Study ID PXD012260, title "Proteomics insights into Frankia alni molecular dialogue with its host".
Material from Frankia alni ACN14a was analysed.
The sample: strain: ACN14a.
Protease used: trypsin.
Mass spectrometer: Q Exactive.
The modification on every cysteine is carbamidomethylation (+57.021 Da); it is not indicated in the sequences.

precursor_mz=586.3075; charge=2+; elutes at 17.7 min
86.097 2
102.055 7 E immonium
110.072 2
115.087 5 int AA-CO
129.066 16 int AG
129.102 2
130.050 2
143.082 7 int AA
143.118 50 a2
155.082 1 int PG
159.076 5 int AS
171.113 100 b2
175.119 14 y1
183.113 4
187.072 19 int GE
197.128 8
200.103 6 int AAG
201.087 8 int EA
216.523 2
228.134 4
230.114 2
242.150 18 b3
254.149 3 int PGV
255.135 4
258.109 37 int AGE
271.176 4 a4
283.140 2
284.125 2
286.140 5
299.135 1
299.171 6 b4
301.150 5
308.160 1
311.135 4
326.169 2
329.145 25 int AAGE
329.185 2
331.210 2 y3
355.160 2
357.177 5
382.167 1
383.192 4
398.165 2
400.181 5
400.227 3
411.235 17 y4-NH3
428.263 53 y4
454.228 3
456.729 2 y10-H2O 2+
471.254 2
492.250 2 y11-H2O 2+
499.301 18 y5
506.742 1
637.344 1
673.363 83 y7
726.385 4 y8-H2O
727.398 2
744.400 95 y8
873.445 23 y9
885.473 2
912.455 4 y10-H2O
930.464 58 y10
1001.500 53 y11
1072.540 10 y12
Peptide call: VAAGEASSAPGVR
P(correct): 99%
Mods: none; Molecular formula: C48H82N16O18; Theoretical neutral mass: 1170.5993 Da; Error: +1.0 ppm; Bonds covered: 10 of 12; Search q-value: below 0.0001; From protein: Phenylalanine--tRNA ligase beta subunit (pheT, Q0RFA4)